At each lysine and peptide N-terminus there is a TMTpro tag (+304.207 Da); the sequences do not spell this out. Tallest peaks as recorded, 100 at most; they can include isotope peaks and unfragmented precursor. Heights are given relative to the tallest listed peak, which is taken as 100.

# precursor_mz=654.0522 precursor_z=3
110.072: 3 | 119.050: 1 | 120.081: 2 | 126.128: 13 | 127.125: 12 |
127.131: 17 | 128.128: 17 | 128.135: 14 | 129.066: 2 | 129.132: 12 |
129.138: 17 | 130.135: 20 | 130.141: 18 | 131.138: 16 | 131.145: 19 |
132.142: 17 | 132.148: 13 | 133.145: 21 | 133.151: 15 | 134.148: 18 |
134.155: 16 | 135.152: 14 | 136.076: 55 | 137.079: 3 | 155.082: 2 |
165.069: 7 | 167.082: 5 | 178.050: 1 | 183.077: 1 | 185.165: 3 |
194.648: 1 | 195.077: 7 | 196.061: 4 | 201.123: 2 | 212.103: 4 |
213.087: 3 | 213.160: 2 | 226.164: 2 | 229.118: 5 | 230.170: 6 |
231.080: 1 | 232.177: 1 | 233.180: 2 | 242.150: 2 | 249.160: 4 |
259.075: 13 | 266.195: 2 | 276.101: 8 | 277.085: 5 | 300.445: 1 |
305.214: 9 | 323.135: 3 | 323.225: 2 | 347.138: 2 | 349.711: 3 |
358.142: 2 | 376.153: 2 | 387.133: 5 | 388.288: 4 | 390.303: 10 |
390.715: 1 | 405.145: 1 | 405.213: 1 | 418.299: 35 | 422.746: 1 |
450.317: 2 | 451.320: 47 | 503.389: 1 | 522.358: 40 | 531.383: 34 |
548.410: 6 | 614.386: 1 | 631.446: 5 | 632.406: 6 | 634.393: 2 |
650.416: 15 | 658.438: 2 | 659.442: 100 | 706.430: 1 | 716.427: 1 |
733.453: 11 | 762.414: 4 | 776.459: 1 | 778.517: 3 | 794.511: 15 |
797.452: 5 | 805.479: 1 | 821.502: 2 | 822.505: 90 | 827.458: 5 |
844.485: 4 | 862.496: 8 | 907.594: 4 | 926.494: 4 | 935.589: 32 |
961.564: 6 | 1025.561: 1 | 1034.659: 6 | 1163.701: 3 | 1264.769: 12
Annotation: y1 = 451.320; y1++ = 226.164; y2 = 522.358; y3 = 650.416; y4 = 797.452; y5 = 926.494; y6 = 1025.561; b1 = 418.299; b2 = 531.383; b3 = 659.442; b4 = 822.505; b5 = 935.589; b6 = 1034.659; b7 = 1163.701; y3-H2O = 632.406; y4-CH4SO = 733.453; y4-NH3++ = 390.715; y5-CH4SO = 862.496; y6-CH4SO = 961.564; b4-NH3 = 805.479; a1 = 390.303; a2 = 503.389; a3 = 631.446; a4 = 794.511; a5 = 907.594; int(IV-CO) = 185.165; int(VE-CO) = 201.123; int(IV) = 213.160; int(VE) = 229.118; int(IQ) = 242.150; int(EM[Oxidation]-H2O) = 259.075; int(M[Oxidation]Q) = 276.101; int(EM[Oxidation]) = 277.085; int(M[Oxidation]QA) = 347.138; int(VEM[Oxidation]-H2O) = 358.142; int(VEM[Oxidation]) = 376.153; int(EM[Oxidation]Q-H2O) = 387.133; int(EM[Oxidation]Q) = 405.145; int(IQY) = 405.213; imm Y = 136.076; intact tag = 305.214; tag reporter = 126.128; tag reporter = 127.125; tag reporter = 127.131; tag reporter = 128.128; tag reporter = 128.135; tag reporter = 129.132; tag reporter = 129.138; tag reporter = 130.135; tag reporter = 130.141; tag reporter = 131.138; tag reporter = 131.145; tag reporter = 132.142; tag reporter = 132.148; tag reporter = 133.145; tag reporter = 133.151; tag reporter = 134.148; tag reporter = 134.155; tag reporter = 135.152; imm Y isotope = 137.079
Possible peptides:
1) IIQYIVEM[Oxidation]QAK (99%)
PTMs: oxidation on M8
Formula: C77[13C]14H152N16[15N]4O24S
Theoretical neutral mass: 1959.1360 Da
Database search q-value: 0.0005
From protein: Titin (TTN, Q8WZ42)
Protein's organism: Homo sapiens
Observed mass: 1959.135 Da
Residues the ladder does not order: none

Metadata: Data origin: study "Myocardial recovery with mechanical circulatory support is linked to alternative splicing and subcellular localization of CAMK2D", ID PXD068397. Taxon: Homo sapiens. For digestion, trypsin was used. The experiment used Q Exactive HF-X as its mass spectrometer. Processing: isotope clusters collapsed and converted to charge 1; other peaks left as measured.